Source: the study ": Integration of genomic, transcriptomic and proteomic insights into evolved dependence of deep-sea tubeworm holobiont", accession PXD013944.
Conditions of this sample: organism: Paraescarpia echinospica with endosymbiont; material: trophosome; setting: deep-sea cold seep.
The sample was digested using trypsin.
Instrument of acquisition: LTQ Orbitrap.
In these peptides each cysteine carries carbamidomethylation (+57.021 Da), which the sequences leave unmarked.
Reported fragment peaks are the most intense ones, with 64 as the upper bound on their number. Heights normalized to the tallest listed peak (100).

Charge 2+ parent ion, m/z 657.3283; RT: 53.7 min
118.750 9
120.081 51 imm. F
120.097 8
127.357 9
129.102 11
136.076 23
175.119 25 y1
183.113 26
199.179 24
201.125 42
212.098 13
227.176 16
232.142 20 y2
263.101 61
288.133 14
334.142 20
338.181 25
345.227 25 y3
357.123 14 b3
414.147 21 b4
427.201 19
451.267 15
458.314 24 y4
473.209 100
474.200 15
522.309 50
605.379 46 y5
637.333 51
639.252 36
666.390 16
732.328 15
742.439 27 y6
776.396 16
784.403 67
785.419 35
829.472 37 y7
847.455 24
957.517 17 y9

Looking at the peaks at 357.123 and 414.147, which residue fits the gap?
The difference is 57.024, which corresponds to glycine (G), residue mass 57.021.

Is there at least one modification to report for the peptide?
Yes, as follows: cyclisation to pyroglutamate on the N-terminus.

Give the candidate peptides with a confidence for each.
  (pyro)-QNMGASHFIIGR | 0.99

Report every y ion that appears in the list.
y1, y2, y3, y4, y5, y6, y7 and y9.

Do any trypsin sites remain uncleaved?
There are none.

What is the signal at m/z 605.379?
That's y5 at m/z 605.379, in other words the last 5 residues (FIIGR), charge 1+.

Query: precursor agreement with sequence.
The calculated value is m/z 657.3246, and the resulting error is +5.6 ppm.